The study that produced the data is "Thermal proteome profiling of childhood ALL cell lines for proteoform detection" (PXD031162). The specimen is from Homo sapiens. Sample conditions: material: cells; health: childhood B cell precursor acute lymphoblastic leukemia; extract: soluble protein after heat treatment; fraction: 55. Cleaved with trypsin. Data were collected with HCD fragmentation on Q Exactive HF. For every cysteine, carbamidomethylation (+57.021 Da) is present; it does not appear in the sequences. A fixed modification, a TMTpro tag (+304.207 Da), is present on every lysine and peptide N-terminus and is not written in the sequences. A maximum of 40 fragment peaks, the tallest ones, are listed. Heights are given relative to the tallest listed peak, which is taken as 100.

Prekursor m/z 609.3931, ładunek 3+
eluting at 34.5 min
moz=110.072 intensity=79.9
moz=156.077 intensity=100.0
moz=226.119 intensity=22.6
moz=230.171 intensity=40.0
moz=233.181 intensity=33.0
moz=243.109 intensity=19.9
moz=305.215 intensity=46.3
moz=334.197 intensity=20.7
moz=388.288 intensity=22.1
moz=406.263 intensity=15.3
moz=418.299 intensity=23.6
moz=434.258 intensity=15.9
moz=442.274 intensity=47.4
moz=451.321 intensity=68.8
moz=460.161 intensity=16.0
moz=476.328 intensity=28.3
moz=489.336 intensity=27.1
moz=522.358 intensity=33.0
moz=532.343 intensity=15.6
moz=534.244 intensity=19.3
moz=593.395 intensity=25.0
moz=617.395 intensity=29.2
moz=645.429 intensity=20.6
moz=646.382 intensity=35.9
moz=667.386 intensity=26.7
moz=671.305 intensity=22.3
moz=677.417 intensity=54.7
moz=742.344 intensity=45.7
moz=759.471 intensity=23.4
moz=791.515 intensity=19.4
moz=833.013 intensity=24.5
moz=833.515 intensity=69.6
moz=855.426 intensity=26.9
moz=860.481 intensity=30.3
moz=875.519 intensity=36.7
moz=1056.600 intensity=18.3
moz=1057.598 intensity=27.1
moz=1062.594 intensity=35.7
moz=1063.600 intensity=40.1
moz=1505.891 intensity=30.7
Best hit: TLKPTPEK
Match confidence: fairly high
Mods: only the fixed ones; Calculated monoisotopic mass: 1825.1495 Da; Precursor error: +4.4 ppm; Cleavages seen: 4 of 7; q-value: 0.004; From protein: Integrin alpha-8 (ITGA8, P53708); Location: 158-165; Protein's organism: Homo sapiens; Residues whose order the peaks leave open: L2-K3, P4-T5, P6-E7
Peak labels:
| m/z | ion |
|---|---|
| 305.215 | whole tag |
| 406.263 | b1 |
| 451.321 | y1 |
| 476.328 | b3^2 |
| 677.417 | y3 |
| 875.519 | y5 |